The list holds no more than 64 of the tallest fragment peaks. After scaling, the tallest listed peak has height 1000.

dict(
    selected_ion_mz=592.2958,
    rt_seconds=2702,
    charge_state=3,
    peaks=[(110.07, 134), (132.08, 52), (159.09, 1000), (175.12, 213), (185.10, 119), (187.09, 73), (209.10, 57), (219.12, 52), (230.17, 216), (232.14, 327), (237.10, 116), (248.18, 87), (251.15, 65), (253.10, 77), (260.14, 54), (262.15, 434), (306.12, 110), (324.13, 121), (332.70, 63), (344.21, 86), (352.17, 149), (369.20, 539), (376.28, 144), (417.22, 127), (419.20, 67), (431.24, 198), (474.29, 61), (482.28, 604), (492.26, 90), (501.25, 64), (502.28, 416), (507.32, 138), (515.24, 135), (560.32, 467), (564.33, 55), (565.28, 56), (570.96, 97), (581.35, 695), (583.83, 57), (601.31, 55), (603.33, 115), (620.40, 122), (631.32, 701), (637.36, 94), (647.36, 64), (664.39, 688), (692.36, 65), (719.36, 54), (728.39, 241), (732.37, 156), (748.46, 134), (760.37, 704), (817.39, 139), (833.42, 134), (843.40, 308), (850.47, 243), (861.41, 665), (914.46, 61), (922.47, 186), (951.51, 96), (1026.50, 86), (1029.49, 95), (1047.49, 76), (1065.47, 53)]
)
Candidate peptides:
  (+229.16)-NSAEETWM(+15.99)VIHGR (confidence 99%)
Modified residues: a TMT 6/10/11-plex tag on the N-terminus and oxidation on M8; Molecular formula: C73[13C]4H120N21[15N]O24S; Theoretical neutral mass: 1773.8671 Da; Precursor error: -0.9 ppm; Explained intensity: 71%; Cleavages seen: 12 of 12; Source protein: Cytochrome b5 type B (Cyb5b, Q9CQX2); Residues: 32-44; Protein's organism: Mus musculus; Precursor neutral mass: 1773.866 Da
Fragment annotation:
mz,ion
159.09,Imm-W
760.37,b5
631.32,b4
581.35,y5
664.39,y6-CH4SO
861.41,b6
482.28,y4
369.20,y3
502.28,b3
232.14,y2
843.40,b6-H2O
850.47,y7-CH4SO
728.39,y6
230.17,whole tag
175.12,y1
431.24,b2
732.37,a5
352.17,y3-NH3
833.42,a6
110.07,Imm-H
185.10,y3++
603.33,a4
570.96,precursor-CH4SO+++
951.51,y8-CH4SO
1029.49,b7-H2O
344.21,b1
1047.49,b7
251.15,int(IH)
914.46,y7
474.29,a3
564.33,y5-NH3

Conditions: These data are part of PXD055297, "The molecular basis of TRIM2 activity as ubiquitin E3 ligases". Species listed for the study: Homo sapiens and Mus musculus. Recorded for this sample: method: TMT isobaric labelling, high pH reversed-phase fractionation, nanoLC-MS/MS DDA; fraction: fraction 10. Proteolytic enzyme: trypsin. Fragmentation was done with HCD.